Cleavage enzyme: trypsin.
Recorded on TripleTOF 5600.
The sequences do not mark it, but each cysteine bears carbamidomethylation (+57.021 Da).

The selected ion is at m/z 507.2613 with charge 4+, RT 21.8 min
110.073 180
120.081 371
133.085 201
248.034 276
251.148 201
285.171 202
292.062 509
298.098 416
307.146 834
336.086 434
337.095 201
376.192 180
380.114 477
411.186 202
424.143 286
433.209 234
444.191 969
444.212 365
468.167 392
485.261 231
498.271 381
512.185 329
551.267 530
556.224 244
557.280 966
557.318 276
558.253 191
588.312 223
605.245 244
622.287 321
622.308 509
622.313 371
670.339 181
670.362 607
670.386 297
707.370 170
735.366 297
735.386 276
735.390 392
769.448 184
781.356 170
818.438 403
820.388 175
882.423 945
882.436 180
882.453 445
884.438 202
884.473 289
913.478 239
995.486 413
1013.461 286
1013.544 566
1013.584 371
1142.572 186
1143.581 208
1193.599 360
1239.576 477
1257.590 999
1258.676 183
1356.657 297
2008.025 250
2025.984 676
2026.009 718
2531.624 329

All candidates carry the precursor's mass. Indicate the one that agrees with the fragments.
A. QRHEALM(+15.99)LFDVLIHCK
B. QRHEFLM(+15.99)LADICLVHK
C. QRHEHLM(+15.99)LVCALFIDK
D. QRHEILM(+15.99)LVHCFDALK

Option A. Count the b and y ions that match: 14 for A, 6 for B, 2 for C and 2 for D.

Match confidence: high, 98%
Labelled peaks: b10 at 1257.590, y4 at 557.280, b7 at 882.423, y2 at 307.146, y5 at 670.362, y8-H2O at 1013.544, b4 at 551.267, b5 at 622.308, b10-H2O at 1239.576, b6 at 735.390, Imm-F at 120.081, b10-CH4SO at 1193.599, b11 at 1356.657, y7 at 884.473, b12++ at 735.386, b7-NH3++ at 433.209, b9 isotope at 1143.581, b2 at 285.171, b9 at 1142.572, y6 at 769.448, b11-NH3++ at 670.339, Imm-H at 110.073